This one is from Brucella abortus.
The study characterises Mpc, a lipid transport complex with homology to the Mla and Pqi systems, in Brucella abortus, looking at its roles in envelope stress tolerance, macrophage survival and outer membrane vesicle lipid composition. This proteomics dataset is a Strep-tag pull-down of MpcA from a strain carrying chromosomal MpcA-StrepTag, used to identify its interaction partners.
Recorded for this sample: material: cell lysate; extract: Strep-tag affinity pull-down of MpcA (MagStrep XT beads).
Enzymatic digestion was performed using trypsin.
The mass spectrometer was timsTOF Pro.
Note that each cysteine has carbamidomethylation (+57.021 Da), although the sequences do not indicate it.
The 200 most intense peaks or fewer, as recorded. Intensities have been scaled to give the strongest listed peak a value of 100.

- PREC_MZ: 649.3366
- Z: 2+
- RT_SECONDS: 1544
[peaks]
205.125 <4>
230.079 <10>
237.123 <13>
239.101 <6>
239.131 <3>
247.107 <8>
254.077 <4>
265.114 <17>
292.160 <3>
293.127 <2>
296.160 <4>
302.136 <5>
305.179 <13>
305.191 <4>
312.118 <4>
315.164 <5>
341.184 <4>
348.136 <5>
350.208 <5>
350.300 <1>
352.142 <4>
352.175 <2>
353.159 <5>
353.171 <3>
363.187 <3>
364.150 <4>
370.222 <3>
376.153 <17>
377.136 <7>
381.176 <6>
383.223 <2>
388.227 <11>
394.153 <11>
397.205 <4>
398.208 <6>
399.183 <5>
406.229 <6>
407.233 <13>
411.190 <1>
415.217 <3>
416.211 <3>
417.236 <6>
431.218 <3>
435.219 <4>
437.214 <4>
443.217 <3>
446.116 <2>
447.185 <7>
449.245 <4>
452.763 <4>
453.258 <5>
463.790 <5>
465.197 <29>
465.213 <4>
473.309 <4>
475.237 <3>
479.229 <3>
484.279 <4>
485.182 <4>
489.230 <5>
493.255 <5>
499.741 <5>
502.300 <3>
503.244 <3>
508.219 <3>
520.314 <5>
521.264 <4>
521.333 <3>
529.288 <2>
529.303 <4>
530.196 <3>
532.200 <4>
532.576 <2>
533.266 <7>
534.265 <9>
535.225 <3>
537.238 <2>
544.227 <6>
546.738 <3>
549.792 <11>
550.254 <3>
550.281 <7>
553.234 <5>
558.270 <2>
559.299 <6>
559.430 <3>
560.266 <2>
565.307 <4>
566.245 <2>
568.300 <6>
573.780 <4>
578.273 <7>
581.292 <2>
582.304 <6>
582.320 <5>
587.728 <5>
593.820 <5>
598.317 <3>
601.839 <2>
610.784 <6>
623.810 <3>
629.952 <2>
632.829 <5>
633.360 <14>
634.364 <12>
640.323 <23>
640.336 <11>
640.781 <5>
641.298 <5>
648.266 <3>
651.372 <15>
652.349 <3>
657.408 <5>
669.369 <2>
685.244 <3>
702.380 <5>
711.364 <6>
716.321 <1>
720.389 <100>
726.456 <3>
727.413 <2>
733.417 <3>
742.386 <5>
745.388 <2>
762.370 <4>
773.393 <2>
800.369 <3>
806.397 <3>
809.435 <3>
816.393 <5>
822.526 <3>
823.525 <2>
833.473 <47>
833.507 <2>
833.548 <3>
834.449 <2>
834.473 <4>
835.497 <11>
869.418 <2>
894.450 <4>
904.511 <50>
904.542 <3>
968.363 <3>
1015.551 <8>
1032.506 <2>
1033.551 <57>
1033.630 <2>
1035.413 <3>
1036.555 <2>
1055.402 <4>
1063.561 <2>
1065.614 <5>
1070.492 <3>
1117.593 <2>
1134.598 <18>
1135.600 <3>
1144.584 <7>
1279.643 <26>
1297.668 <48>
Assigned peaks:
  305.179 y3 +SAK
  406.229 y4 +T
  633.360 y6 +NI
  720.389 y7 +S
  833.473 y8 +L
  417.236 y8++
  904.511 y9 +A
  452.763 y9++
  1033.551 y10 +E
  1134.598 y11 +T
  265.114 b2 +YT
  465.197 b4 +EA
  578.273 b5 +L
  702.380 y7-H2O
  1015.551 y10-H2O
  247.107 b2-H2O
  376.153 b3-H2O
  447.185 b4-H2O
  560.266 b5-H2O
  237.123 a2
  640.336 precursor-H2O++
  1297.668 precursor
  302.136 int. TEA
  315.164 int. LSN
  415.217 int. TEAL
  416.211 int. SNIT
  1135.600 y11 13C
Best candidate: YTEALSNITSAK
Probability: 99%
Modified residues: none
Formula: C56H92N14O21
Theoretical neutral mass: 1296.6561 Da
Intensity explained: 46%
Backbone bonds with an ion: 8 of 11
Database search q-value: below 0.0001
Protein: SPFH domain/Band 7 family protein (BruAb2_0075, Q57A08)
Organism: Brucella abortus
Neutral mass: 1296.659 Da
Order taken from the database: N7-I8, S10-K12